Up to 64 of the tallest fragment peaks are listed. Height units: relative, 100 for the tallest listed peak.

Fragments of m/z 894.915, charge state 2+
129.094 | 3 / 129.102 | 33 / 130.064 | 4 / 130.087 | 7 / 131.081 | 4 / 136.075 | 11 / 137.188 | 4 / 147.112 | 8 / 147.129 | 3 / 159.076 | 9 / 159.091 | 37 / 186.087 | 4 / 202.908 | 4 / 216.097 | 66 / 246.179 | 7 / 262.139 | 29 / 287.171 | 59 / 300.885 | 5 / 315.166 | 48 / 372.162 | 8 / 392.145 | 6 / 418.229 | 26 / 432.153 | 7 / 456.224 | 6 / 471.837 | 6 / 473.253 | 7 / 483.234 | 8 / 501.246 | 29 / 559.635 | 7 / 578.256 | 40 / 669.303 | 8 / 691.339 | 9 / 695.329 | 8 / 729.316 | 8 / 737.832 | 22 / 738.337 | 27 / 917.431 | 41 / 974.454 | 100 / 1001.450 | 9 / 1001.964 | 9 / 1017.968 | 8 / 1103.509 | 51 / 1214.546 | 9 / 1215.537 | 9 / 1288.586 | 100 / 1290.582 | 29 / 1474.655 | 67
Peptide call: SAGVWGQEGPELC(cam)GVDK (99%)
Calculated mass: 1787.8148 Da
Bond coverage: 12 of 16
Source protein: Histone-lysine N-methyltransferase 2D (KMT2D, O14686)
Assigned peaks:
129.094 | 3 ? / 129.102 | 33 y1-H2O / 130.064 | 4 ? / 130.087 | 7 y1-NH3 / 131.081 | 4 a2 / 136.075 | 11 ? / 137.188 | 4 ? / 147.112 | 8 y1 / 147.129 | 3 ? / 159.076 | 9 b2 / 159.091 | 37 Imm-W / 186.087 | 4 internal-GQ / 202.908 | 4 ? / 216.097 | 66 b3 / 246.179 | 7 ? / 262.139 | 29 y2 / 287.171 | 59 a4 / 300.885 | 5 ? / 315.166 | 48 b4 / 372.162 | 8 ? / 392.145 | 6 ? / 418.229 | 26 y4 / 432.153 | 7 internal-C(cam)GVD / 456.224 | 6 ? / 471.837 | 6 ? / 473.253 | 7 a5 / 483.234 | 8 b5-H2O / 501.246 | 29 b5 / 559.635 | 7 ? / 578.256 | 40 y5 / 669.303 | 8 b7-NH3 / 691.339 | 9 y6 / 695.329 | 8 ? / 729.316 | 8 y13-NH3++ / 737.832 | 22 y13++ / 738.337 | 27 y13++ 13C / 917.431 | 41 y8 / 974.454 | 100 y9 / 1001.450 | 9 ? / 1001.964 | 9 ? / 1017.968 | 8 ? / 1103.509 | 51 y10 / 1214.546 | 9 y11-NH3 / 1215.537 | 9 ? / 1288.586 | 100 y12 / 1290.582 | 29 ? / 1474.655 | 67 y13

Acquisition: Organism: Homo sapiens. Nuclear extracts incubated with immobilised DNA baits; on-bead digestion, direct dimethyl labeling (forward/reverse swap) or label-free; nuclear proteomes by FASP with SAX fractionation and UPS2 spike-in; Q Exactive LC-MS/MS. Recorded for this sample: strain: K562; treatment: none (nuclear proteome); extract: nuclear extract, FASP digest; method: label-free, SAX fractionation; fraction: SAX pH 5. How were the ions fragmented? By HCD.